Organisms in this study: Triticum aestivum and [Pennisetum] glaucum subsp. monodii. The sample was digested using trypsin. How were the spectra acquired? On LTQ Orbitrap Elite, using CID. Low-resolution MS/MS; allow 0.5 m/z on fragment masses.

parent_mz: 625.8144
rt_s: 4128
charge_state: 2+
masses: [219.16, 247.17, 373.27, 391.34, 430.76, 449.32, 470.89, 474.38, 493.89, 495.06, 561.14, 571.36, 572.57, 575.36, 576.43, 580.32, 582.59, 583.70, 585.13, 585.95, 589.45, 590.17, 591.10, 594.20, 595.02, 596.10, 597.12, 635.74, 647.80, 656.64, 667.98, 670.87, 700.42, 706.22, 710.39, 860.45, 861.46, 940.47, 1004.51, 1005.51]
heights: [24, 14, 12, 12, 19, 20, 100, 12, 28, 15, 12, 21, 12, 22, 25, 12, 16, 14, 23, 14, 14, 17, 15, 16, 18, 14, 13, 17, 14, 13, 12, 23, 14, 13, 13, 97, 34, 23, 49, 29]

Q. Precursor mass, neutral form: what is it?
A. (m/z − 1.00728) × 2 = 1249.614 Da.

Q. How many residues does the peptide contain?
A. 12 amino acid residues.

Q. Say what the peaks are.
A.
474.38 → y4
860.45 → y8
430.76 → y8^2
1004.51 → y10
576.43 → y11^2
247.17 → b2
391.34 → b4
706.22 → b7
373.27 → b4-H2O
219.16 → a2
861.46 → y8 iso1

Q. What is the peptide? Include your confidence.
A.
  VFGSPMSAEVAR | confident

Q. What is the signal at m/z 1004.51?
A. The peak at m/z 1004.51 is y10: the last 10 residues (GSPMSAEVAR), charge 1+.